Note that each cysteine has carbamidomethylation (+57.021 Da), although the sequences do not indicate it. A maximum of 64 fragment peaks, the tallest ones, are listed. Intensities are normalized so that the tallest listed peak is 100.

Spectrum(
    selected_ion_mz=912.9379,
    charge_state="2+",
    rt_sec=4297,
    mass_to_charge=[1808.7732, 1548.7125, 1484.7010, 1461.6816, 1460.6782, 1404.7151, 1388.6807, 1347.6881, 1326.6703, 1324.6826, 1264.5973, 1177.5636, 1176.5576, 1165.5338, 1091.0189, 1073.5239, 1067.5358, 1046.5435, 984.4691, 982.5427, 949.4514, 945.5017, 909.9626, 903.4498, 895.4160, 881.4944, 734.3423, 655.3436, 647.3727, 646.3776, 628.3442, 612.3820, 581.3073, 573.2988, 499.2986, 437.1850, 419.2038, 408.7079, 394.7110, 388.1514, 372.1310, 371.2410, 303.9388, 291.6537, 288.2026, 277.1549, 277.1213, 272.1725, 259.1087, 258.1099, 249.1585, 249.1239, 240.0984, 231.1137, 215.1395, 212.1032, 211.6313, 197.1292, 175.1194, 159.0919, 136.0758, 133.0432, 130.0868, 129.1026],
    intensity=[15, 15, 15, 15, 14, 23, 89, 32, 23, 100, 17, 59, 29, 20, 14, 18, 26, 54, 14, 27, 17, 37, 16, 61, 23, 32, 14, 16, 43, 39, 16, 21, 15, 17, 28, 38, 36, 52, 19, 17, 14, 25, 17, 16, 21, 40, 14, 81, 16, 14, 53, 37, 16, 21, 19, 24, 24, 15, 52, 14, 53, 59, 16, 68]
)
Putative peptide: IYCPNMTWM[Oxidation]IQVPR [99%]
Mods: oxidation on M9 | Elemental formula: C81H125N21O21S3 | Precursor error: +5.0 ppm | Bonds covered: 9 of 13 | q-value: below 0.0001 | Protein match: AMP deaminase 1 (Ampd1, Q3V1D3) | Observed mass: 1823.861 Da | Order not fixed by the main ion series: I1-Y2, P4-M6, W8-M9
Assignments:
133.0432: imm(C(cam))
136.0758: imm(Y)
159.0919: imm(W)
175.1194: y1
249.1585: a2
272.1725: y2
277.1549: b2
371.2410: y3
372.1310: internal-CPN
437.1850: b3
499.2986: y4
612.3820: y5
881.4944: y7-64
945.5017: y7
982.5427: y8-64
1046.5435: y8
1324.6826: y11-64
1388.6807: y11
1548.7125: y12

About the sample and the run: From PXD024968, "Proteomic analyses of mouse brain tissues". Sample species: Mus musculus. Digestion was done with trypsin. Precursors were fragmented using HCD; instrument: Q Exactive HF.